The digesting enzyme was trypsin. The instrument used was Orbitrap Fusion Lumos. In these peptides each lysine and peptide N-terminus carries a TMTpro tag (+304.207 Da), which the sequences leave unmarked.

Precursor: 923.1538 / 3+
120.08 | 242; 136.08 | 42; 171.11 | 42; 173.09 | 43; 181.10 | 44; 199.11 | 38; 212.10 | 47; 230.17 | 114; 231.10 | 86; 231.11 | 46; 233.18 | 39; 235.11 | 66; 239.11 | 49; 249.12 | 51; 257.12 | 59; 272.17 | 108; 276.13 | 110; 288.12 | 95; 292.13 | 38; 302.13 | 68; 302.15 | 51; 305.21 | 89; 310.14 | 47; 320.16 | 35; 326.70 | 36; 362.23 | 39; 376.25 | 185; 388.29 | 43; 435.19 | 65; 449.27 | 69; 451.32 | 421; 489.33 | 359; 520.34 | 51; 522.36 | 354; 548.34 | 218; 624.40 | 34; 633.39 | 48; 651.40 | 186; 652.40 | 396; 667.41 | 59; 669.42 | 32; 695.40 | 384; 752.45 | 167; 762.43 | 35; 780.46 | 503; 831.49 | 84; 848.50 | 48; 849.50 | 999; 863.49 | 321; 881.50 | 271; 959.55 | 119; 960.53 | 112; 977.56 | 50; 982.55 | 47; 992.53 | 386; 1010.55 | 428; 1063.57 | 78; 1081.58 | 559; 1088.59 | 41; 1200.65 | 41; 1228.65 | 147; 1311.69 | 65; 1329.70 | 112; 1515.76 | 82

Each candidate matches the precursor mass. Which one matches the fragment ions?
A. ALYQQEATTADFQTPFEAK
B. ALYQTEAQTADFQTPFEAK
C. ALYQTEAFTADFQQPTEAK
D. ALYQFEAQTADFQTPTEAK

Candidate C: ALYQTEAFTADFQQPTEAK. Matched b and y ions: 7 for A, 10 for B, 16 for C and 9 for D.

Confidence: 99%
Peak assignments:
* 451.32 = y1
* 522.36 = y2
* 651.40 = y3
* 752.45 = y4
* 849.50 = y5
* 977.56 = y6
* 376.25 = b1
* 489.33 = b2
* 652.40 = b3
* 780.46 = b4
* 881.50 = b5
* 1010.55 = b6
* 1081.58 = b7
* 1228.65 = b8
* 1329.70 = b9
* 1515.76 = b11
* 633.39 = y3-H2O
* 831.49 = y5-H2O
* 959.55 = y6-H2O
* 960.53 = y6-NH3
* 1088.59 = y7-NH3
* 863.49 = b5-H2O
* 992.53 = b6-H2O
* 1063.57 = b7-H2O
* 1311.69 = b9-H2O
* 624.40 = a3
* 982.55 = a6
* 1200.65 = a8
* 171.11 = int. PT-CO
* 173.09 = int. TA
* 181.10 = int. PT-H2O
* 199.11 = int. PT
* 231.10 = int. TE
* 231.11 = int. FT-H2O
* 249.12 = int. FT
* 257.12 = int. QQ
* 276.13 = int. FQ
* 288.12 = int. TAD
* 292.13 = int. YQ
* 302.13 = int. TEA
* 302.15 = int. AFT-H2O
* 320.16 = int. AFT
* 435.19 = int. FTAD
* 120.08 = imm. F
* 136.08 = imm. Y
* 305.21 = cleaved tag